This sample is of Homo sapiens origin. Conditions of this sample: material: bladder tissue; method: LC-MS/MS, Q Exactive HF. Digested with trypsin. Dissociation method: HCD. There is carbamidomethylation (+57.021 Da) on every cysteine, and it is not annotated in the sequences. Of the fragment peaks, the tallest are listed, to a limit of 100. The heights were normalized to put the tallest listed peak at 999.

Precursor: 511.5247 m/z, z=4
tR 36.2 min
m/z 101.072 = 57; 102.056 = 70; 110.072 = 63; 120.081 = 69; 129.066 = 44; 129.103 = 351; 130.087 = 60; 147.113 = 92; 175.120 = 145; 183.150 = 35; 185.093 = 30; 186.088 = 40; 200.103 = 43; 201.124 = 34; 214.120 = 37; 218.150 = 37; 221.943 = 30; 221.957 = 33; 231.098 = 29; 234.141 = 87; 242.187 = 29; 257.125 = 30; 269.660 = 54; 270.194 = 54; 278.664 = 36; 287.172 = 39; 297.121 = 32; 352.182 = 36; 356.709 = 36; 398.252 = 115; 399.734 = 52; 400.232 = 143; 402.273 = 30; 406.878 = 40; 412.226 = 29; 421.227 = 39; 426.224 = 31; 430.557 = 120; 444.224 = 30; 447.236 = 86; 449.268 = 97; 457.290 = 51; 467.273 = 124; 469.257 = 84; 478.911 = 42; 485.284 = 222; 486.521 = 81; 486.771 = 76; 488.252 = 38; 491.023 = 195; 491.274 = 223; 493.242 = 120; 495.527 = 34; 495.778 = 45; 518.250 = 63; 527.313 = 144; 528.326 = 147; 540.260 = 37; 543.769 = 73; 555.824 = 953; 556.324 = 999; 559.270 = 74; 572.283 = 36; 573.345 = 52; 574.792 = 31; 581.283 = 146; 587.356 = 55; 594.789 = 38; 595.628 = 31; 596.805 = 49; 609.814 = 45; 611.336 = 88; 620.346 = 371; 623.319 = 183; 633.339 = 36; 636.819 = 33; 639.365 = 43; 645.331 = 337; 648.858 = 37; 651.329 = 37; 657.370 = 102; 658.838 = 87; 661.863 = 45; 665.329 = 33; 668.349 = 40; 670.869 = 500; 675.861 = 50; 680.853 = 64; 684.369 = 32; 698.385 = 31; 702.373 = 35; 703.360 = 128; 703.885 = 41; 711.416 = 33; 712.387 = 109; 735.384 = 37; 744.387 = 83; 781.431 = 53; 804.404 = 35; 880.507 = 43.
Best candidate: RLQSAM(+15.99)TEGGVVLREPQR
Match probability: 99%
Mods: oxidation on M6 | Share of listed intensity explained: 57% | Bonds covered: 12 of 17 | Protein's organism: Homo sapiens | Observed mass: 2042.070 Da
Peaks accounted for: 556.324 [b5], 555.824 [y10^2], 670.869 [y12^2], 620.346 [y11^2], 485.284 [b4], 623.319 [b12^2], 528.326 [a5], 175.120 [y1], 527.313 [y9^2], 400.232 [y3], 703.360 [b6], 467.273 [b4-H2O], 398.252 [b3], 712.387 [y13-CH4SO^2], 449.268 [y7^2], 611.336 [y11-H2O^2], 234.141 [b4-H2O^2], 744.387 [y13^2], 102.056 [immonium E], 101.072 [immonium Q], 270.194 [b2], 269.660 [b5-H2O^2], 781.431 [y6-NH3], 399.734 [y6^2], 457.290 [a4], 495.778 [parent-CH4SO^4+i], 661.863 [y12-H2O^2], 880.507 [y7-NH3], 668.349 [y5-NH3], 214.120 [int(GGV)], 735.384 [y13-H2O^2], 278.664 [b5^2], 352.182 [b6^2], 804.404 [b7], 495.527 [parent-CH4SO^4], 231.098 [int(TE)]